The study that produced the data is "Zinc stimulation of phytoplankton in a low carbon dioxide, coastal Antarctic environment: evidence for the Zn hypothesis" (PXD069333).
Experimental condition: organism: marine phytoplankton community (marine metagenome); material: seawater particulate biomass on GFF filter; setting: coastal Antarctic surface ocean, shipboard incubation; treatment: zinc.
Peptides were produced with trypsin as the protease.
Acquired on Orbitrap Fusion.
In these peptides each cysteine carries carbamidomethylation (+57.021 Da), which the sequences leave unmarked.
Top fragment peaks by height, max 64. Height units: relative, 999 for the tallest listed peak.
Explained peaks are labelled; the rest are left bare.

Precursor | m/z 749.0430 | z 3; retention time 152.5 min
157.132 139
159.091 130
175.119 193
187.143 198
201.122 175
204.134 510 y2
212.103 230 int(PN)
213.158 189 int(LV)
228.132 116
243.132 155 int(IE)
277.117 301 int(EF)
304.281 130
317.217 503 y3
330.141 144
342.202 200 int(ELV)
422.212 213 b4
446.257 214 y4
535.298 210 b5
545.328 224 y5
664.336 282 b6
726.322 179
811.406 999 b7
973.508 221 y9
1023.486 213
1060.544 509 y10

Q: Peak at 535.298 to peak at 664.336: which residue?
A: The residue matching the gap of 129.038 is glutamate (E), residue mass 129.043.

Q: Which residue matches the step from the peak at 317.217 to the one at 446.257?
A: Difference 129.040, in line with glutamate (E) (residue mass 129.043).

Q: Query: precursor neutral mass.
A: First m/z − 1.00728, then × 3: 2244.107 Da.

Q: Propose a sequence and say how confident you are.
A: IGNHIEFPNYSADELVEIGK
Probability: 0.99

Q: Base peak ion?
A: The identity of the m/z 811.406 peak is b7: the first 7 residues (IGNHIEF), charge 1+.